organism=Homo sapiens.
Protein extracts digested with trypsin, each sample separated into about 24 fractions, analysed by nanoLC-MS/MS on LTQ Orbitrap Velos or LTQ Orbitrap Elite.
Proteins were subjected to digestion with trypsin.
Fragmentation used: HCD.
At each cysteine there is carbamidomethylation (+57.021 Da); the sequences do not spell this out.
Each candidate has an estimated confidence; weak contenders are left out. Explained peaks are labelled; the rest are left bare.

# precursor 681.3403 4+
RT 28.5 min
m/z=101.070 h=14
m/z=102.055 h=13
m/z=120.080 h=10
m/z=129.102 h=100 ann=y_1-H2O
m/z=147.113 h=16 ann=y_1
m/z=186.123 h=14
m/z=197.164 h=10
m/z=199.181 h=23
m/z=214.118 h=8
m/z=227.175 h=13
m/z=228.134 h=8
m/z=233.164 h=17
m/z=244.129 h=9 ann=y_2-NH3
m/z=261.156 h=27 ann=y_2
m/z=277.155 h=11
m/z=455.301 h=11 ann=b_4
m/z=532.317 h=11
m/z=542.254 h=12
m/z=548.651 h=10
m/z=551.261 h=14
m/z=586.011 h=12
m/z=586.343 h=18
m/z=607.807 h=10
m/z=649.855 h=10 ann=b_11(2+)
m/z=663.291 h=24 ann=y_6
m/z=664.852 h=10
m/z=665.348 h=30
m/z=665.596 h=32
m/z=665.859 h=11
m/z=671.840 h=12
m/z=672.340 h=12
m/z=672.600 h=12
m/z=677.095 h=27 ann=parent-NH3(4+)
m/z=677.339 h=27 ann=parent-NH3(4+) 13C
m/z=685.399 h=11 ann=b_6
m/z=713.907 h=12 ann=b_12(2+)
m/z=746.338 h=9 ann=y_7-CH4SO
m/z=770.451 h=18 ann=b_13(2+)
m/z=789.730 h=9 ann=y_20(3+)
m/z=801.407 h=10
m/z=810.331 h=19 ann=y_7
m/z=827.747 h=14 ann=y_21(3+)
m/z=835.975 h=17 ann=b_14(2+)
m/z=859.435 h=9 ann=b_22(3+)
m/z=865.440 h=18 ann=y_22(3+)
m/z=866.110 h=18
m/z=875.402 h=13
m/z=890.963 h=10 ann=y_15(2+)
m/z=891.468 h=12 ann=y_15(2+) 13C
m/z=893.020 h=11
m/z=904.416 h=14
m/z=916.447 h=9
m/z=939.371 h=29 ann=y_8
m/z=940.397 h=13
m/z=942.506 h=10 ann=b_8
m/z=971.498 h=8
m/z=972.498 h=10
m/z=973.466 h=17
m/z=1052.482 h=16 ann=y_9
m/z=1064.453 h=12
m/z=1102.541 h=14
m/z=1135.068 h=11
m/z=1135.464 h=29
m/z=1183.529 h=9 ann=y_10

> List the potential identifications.
KLNVTEQEKIDKLMIEM[Oxidation]DGTENK (90%)

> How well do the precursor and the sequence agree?
Since the calculated m/z is 681.3464, the error works out to -8.9 ppm.